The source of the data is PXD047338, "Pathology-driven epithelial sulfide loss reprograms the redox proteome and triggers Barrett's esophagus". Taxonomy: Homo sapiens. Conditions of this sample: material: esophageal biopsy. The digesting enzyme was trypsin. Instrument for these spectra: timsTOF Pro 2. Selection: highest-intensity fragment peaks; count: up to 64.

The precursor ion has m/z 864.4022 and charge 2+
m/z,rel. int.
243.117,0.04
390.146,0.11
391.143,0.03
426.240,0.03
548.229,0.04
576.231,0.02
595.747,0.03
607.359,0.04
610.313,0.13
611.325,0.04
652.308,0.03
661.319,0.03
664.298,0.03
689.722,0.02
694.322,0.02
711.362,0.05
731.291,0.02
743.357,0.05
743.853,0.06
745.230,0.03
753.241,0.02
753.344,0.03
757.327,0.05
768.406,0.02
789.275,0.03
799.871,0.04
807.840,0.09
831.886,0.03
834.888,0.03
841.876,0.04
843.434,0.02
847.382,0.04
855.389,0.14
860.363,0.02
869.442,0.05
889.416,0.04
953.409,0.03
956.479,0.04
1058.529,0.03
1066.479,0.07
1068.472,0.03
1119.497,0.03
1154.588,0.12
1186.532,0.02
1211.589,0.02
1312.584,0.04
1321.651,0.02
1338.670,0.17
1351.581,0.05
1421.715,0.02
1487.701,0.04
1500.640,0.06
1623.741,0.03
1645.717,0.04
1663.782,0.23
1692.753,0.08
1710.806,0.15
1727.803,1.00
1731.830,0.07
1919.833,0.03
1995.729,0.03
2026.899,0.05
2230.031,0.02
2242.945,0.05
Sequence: NQM(ox)PSPTSTGTPSPGPR
P(correct): 90%
PTMs: oxidation on M3; Calculated mass: 1726.7944 Da; Precursor error: -2.7 ppm; Explained intensity: 46%; Bond coverage: 7 of 16; From protein: Receptor-interacting serine/threonine-protein kinase 3 (RIPK3, Q9Y572); Protein positions: 406-422; Species: Homo sapiens; Neutral mass: 1726.790 Da; Order not fixed by the main ion series: N1-Q2, P4-S5, P6-T7, G10-S13, P14-R17
Peak assignments: 390.146 b3+, 426.240 y4+, 661.319 y14-NH3++, 711.362 y15-CH4SO++, 743.357 y15++, 743.853 y15++ iso1, 768.406 y8+, 855.389 precursor-H2O++, 869.442 y9+, 956.479 y10+, 1154.588 y12+, 1321.651 y14-NH3+, 1338.670 y14+, 1421.715 y15-CH4SO+, 1727.803 precursor+